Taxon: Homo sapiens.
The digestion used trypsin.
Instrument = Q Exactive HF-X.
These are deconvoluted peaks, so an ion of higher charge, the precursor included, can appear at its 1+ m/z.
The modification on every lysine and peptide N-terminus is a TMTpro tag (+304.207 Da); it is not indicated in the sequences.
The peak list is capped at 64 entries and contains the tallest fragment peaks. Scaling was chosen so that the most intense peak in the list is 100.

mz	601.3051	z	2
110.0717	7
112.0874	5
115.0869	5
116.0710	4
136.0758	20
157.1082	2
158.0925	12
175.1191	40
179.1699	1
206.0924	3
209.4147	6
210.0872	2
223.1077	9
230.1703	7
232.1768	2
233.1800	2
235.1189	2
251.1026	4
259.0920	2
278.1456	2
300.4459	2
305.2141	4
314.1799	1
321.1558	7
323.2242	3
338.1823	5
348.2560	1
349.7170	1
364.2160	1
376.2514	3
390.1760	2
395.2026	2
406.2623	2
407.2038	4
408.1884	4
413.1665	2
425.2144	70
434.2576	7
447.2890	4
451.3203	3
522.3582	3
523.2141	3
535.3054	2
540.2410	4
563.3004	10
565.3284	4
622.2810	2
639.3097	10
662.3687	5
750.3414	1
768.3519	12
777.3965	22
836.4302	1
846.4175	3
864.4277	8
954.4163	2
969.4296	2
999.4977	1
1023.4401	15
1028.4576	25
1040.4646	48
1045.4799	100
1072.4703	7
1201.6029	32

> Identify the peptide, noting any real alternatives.
EEVDSYR
Probability: 0.99
Competing matches: none

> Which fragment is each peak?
[(112.0874, "immonium R-NH3"), (136.0758, "immonium Y"), (157.1082, "y1-H2O"), (158.0925, "y1-NH3"), (175.1191, "y1"), (223.1077, "int(SY-CO)"), (251.1026, "int(SY)"), (305.2141, "cleaved tag"), (321.1558, "y2-NH3"), (338.1823, "y2"), (406.2623, "a1"), (407.2038, "y3-H2O"), (408.1884, "y3-NH3"), (425.2144, "y3"), (434.2576, "b1"), (523.2141, "y4-NH3"), (535.3054, "a2"), (540.2410, "y4"), (563.3004, "b2"), (622.2810, "y5-NH3"), (639.3097, "y5"), (662.3687, "b3"), (750.3414, "y6-H2O"), (768.3519, "y6"), (777.3965, "b4"), (836.4302, "a5"), (846.4175, "b5-H2O"), (864.4277, "b5"), (1201.6029, "precursor")]

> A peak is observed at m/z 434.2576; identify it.
m/z 434.2576, ion b1, the first residue (E), charge 1+.

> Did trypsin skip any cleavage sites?
No, none.